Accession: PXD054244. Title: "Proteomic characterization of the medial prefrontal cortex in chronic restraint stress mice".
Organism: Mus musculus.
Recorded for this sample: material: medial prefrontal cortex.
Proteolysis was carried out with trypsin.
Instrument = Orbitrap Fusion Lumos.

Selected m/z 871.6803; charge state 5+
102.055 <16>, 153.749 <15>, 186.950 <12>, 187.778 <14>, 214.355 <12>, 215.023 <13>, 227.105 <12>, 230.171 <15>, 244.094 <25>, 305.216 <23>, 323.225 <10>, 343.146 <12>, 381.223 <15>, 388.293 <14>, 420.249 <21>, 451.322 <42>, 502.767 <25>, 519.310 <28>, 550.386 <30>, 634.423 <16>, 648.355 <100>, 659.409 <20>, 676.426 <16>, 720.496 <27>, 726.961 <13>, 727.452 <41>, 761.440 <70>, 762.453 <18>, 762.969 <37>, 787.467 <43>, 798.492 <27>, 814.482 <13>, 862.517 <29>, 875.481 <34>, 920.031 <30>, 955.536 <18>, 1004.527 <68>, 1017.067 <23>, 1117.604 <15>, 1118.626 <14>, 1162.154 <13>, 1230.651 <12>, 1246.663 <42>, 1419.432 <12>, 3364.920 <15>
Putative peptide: [TMTpro]-DVELNELEPEK[TMTpro]QPMNAADGAAAGEK[TMTpro]NGLVK[TMTpro] 90%
Molecular formula: C164[13C]28H317N41[15N]8O61S | Calculated mass: 4353.3632 Da | Precursor mass error: +0.4 ppm | Matched intensity: 59% | Backbone bonds with an ion: 13 of 29 | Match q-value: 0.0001 | Measured neutral mass: 4353.365 Da
Peak annotations:
102.055 <16> "imm(E)", 153.749 <15> "none", 186.950 <12> "none", 187.778 <14> "none", 214.355 <12> "none", 215.023 <13> "none", 227.105 <12> "int EP", 230.171 <15> "none", 244.094 <25> "int NE", 305.216 <23> "cleaved tag", 323.225 <10> "none", 343.146 <12> "int PMN", 381.223 <15> "none", 388.293 <14> "none", 420.249 <21> "b1", 451.322 <42> "y1", 502.767 <25> "none", 519.310 <28> "b2", 550.386 <30> "y2", 634.423 <16> "none", 648.355 <100> "b3", 659.409 <20> "int PEK[TMTpro]", 676.426 <16> "none", 720.496 <27> "y4", 726.961 <13> "y8(2+)", 727.452 <41> "none", 761.440 <70> "b4", 762.453 <18> "none", 762.969 <37> "none", 787.467 <43> "int PEK[TMTpro]Q", 798.492 <27> "none", 814.482 <13> "none", 862.517 <29> "none", 875.481 <34> "b5", 920.031 <30> "none", 955.536 <18> "none", 1004.527 <68> "b6", 1017.067 <23> "b12(2+)", 1117.604 <15> "b7", 1118.626 <14> "none", 1162.154 <13> "none", 1230.651 <12> "none", 1246.663 <42> "b8", 1419.432 <12> "none", 3364.920 <15> "none"